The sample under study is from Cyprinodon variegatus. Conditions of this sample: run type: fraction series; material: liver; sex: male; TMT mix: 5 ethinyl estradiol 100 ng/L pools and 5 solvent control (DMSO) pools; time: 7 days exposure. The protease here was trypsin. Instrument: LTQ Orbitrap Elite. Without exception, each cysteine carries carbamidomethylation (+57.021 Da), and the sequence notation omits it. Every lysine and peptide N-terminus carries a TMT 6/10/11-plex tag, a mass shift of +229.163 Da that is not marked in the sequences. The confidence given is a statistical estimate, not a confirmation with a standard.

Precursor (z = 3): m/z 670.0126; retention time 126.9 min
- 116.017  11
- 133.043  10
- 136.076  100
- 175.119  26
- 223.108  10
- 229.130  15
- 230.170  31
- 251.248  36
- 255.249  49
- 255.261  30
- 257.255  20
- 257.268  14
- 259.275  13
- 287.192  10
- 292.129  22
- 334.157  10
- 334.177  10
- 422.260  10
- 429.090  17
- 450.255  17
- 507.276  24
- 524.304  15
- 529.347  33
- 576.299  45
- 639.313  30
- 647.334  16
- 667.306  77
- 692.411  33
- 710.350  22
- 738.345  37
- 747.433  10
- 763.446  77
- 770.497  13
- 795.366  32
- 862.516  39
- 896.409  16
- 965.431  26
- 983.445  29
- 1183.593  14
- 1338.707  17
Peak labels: immonium C(cam) (133.043) | immonium Y (136.076) | y1 (175.119) | y2-NH3 (229.130) | whole tag (230.170) | b1 (287.192) | AYG internal (292.129) | YVA internal (334.177) | a2 (422.260) | b2 (450.255) | b3 (507.276) | y5 (529.347) | a4 (639.313) | b4 (667.306) | y6 (692.411) | a5 (710.350) | b5 (738.345) | y7 (763.446) | b6 (795.366) | y8 (862.516) | b7 (896.409) | b8-H2O (965.431) | b8 (983.445)
Top candidate: GYGCAGTSYVAYGLIAR
Confidence: confident
Close rivals: none in contention
Mods: only the fixed ones
Theoretical neutral mass: 2007.0087 Da
Precursor error: +3.6 ppm
Share of listed intensity explained: 68%
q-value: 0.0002
Taxon: Cyprinodon variegatus
Observed mass: 2007.016 Da
Order not fixed by the main ion series: G13-A16